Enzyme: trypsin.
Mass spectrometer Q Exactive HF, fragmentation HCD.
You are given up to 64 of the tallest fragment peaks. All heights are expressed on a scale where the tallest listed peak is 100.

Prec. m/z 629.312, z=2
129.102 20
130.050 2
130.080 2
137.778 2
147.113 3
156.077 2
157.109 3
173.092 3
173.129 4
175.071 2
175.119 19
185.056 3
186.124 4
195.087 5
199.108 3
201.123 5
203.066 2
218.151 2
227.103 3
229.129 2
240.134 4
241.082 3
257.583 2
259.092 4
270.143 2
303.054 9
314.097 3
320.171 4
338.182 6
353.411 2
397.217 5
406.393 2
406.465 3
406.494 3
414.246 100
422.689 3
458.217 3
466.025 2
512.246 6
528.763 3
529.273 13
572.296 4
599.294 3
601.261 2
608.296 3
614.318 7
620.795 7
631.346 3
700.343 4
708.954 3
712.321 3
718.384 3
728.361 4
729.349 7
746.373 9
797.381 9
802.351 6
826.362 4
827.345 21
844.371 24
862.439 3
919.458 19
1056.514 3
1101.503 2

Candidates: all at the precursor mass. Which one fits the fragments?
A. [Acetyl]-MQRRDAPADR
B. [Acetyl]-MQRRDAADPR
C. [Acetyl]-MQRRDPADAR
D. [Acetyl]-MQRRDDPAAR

D; [Acetyl]-MQRRDDPAAR. Number of matched b and y ions: 5 for A, 5 for B, 5 for C and 8 for D.

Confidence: 99%
Labelled peaks: y1-H2O 157.109 | y1 175.119 | y2-NH3 229.129 | int(PAA) 240.134 | y4-NH3 397.217 | y4 414.246 | b6²⁺ 422.689 | b3 458.217 | y5-NH3 512.246 | y5 529.273 | b4 614.318 | precursor-NH3²⁺ 620.795 | b5-NH3 712.321 | b5 729.349 | b6-H2O 826.362 | b6-NH3 827.345 | b6 844.371